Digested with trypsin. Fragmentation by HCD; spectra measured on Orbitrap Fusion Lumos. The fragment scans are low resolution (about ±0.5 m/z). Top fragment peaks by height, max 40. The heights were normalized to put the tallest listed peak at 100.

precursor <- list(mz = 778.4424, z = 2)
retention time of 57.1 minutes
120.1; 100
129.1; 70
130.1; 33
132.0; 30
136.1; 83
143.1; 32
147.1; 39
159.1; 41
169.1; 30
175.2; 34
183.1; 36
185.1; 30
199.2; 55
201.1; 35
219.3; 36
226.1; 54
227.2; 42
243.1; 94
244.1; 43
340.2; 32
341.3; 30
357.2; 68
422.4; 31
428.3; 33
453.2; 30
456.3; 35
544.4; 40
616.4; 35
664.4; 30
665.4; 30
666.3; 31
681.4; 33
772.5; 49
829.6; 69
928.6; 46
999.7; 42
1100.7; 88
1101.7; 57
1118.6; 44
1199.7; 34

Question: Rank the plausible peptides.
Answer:
- NQNVTAVTAIANIVK [99%]

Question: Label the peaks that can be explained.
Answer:
- 129.1: y1-H2O
- 147.1: y1
- 226.1: b2-NH3
- 243.1: b2
- 340.2: b3-NH3
- 357.2: b3
- 456.3: b4
- 544.4: y5
- 829.6: y8
- 928.6: y9
- 999.7: y10
- 1100.7: y11
- 1101.7: y11 M+1
- 1199.7: y12

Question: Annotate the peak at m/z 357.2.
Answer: The ion b3 accounts for m/z 357.2: the first 3 residues (NQN), charge 1+.